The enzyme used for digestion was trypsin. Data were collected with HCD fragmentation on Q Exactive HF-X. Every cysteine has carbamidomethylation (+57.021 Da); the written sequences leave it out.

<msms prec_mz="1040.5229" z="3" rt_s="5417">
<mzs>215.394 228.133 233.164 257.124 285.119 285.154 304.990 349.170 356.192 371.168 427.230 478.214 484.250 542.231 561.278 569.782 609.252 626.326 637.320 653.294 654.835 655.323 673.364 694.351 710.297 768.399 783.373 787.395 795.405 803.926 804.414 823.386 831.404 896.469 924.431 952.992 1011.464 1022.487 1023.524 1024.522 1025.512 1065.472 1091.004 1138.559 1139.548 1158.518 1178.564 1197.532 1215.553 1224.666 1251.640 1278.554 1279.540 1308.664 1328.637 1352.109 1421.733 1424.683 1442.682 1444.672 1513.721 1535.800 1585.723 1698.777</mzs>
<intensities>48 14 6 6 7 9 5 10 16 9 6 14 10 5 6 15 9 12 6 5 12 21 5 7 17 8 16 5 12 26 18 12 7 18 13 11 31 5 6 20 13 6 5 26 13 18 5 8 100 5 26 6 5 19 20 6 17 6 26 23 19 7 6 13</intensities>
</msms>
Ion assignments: 1215.553: y11 | 1011.464: y9 | 1251.640: b10 | 1442.682: y13 | 1138.559: b9 | 803.926: b14++ | 655.323: b5 | 1024.522: b8 | 1328.637: y12 | 1513.721: y14 | 1308.664: b11 | 1158.518: y10 | 896.469: b7 | 1421.733: b12 | 710.297: y6 | 356.192: int(LQN) | 783.373: b6 | 569.782: b9++ | 228.133: int(NI) | 478.214: y4 | 1698.777: y16 | 924.431: y8 | 823.386: y7 | 626.326: b10++ | 654.835: b11++ | 795.405: b14-NH3++ | 952.992: b17++ | 484.250: int(QLQN) | 349.170: y3 | 609.252: y5 | 371.168: int(NAAN) | 285.154: int(NIG) | 768.399: b13++ | 1197.532: y11-H2O | 1535.800: b13 | 561.278: b9-NH3++ | 257.124: int(NAA) | 1424.683: y13-H2O | 542.231: b4
Interpretation: FQEHLQLQNIGINAANIGFSTLTMESDK
Certainty: confident
Lower-ranked matches: nothing close
Mods: none
Chemical formula: C136H215N37O45S
Monoisotopic mass: 3118.5393 Da
Precursor mass error: +2.4 ppm
Explained intensity: 74%
Bonds covered: 22 of 27
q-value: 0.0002
Precursor neutral mass: 3118.547 Da
Order not fixed by the main ion series: F1-H4, S26-K28